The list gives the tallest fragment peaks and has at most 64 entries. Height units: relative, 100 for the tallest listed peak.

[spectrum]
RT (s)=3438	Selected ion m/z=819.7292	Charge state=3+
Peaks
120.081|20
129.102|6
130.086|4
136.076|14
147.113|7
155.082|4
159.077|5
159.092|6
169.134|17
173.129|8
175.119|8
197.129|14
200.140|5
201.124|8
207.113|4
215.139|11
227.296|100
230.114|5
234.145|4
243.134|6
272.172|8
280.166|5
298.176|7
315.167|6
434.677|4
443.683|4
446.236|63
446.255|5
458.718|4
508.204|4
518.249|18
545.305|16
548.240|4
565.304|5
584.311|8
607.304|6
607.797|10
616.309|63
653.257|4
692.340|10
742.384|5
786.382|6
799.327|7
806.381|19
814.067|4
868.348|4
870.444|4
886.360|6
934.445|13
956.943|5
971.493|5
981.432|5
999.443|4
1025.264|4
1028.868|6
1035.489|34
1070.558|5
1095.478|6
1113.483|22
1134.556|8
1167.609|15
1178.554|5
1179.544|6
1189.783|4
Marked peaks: 120.081 (immonium F); 136.076 (immonium Y); 159.077 (AS internal); 169.134 (PV-CO internal); 173.129 (SI-CO internal); 175.119 (y1); 197.129 (PV internal); 201.124 (SI internal); 207.113 (a2); 230.114 (TQ internal); 280.166 (PVT-H2O internal); 298.176 (PVT internal); 315.167 (SIN internal); 446.236 (y4); 458.718 (y8-H2O^2); 508.204 (b5); 518.249 (y9^2); 545.305 (y5); 584.311 (y11-CH4SO^2); 607.304 (y11-H2O^2); 607.797 (y11-NH3^2); 616.309 (y11^2); 653.257 (b6-H2O); 692.340 (y6); 742.384 (y7-CH4SO); 799.327 (b7); 806.381 (y7); 868.348 (b8-H2O); 870.444 (y8-CH4SO); 886.360 (b8); 934.445 (y8); 971.493 (y9-CH4SO); 981.432 (b9-H2O); 999.443 (b9); 1035.489 (y9); 1070.558 (y10-CH4SO); 1095.478 (b10-H2O); 1113.483 (b10); 1134.556 (y10); 1167.609 (y11-CH4SO)
Call: FSDASYQSINIPVTQNM[+15.9949]VPSSR (prob. 99%)
Modified residues: oxidation on M17; Chemical formula: C105H165N29O37S; Monoisotopic mass: 2456.1642 Da; Precursor error: +0.6 ppm; Backbone bonds with an ion: 14 of 21; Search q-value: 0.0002; Protein match: Complement C5 (C5, P01031); Residues: 518-539; Species: Homo sapiens; Residues whose order the peaks leave open: F1-S5, Y6-Q7, P19-S21

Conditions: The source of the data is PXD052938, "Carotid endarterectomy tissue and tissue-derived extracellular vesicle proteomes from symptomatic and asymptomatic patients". Species: Homo sapiens. Tissue was pulverised and extracted in RIPA buffer. EVs were isolated by collagenase digestion, size exclusion chromatography and density gradient ultracentrifugation. Digestion used the PreOmics iST kit (Lys-C/trypsin). Label-free LC-MS/MS was run on an Orbitrap Exploris 480. Digested with trypsin. MS2 spectra: HCD, acquired on Orbitrap Exploris 480.